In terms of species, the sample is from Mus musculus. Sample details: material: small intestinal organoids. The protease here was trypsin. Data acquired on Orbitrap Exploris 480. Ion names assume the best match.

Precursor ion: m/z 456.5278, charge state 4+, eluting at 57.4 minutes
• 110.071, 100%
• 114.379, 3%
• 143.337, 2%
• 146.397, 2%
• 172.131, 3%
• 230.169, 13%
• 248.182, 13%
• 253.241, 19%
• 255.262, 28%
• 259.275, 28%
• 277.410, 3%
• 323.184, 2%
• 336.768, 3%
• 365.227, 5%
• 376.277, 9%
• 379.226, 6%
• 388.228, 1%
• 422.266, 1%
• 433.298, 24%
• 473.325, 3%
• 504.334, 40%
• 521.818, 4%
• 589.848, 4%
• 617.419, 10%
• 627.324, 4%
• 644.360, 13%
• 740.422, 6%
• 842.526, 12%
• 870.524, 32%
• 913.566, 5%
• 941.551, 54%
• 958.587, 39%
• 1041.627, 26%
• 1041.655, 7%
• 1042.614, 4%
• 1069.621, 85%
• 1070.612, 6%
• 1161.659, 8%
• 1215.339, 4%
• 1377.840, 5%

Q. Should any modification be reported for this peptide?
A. Yes. Modification(s): a TMT 6/10/11-plex tag on the N-terminus and a TMT 6/10/11-plex tag on K12.

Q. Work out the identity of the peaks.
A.
376.277 y1
433.298 y2
504.334 y3
617.419 y4
644.360 b3
379.226 b4++
870.524 b5
1069.621 b7
627.324 b3-NH3
842.526 a5
1041.627 a7
110.071 immonium H
230.169 intact tag

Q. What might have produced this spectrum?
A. {"[TMT6plex]-REELLAQHLAGK[TMT6plex]": "confident, 99%"}